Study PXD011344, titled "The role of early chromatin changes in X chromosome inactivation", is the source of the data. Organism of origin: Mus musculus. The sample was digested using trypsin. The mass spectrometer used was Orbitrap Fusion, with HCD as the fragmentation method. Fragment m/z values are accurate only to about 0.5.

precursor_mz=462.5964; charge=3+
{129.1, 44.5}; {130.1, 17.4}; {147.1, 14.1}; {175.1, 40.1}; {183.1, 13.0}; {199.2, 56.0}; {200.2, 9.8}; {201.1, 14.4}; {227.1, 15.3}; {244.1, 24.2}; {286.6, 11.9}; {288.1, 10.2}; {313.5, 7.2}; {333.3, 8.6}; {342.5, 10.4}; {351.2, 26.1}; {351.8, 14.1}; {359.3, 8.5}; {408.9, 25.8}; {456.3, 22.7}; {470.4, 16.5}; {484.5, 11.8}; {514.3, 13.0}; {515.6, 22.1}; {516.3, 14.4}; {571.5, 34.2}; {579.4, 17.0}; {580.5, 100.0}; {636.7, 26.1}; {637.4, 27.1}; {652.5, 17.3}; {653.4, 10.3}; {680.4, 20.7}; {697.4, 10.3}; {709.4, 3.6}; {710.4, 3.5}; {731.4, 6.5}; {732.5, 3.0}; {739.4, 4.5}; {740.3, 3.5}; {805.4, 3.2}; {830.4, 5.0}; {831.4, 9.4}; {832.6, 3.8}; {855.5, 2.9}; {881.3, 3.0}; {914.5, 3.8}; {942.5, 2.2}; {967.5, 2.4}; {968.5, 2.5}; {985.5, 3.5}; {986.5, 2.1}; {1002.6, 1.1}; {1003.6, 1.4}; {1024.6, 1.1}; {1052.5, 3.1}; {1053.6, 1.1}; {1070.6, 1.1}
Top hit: SRLSLQESQLPK, probability 0.70; ILDEDGLLDLIR with an M+1 precursor, probability 0.10
More than one peptide fits the precursor and some of the fragments.
Precursor neutral mass: 1384.767 Da
Identified fragments (best match): y1-H2O at 129.1; y1 at 147.1; b2-NH3 or y2-NH3 at 227.1; y2 or b2 at 244.1; y6++ at 351.2; y9++ or b9++ at 515.6; y10++ or b10++ at 571.5; y8 at 942.5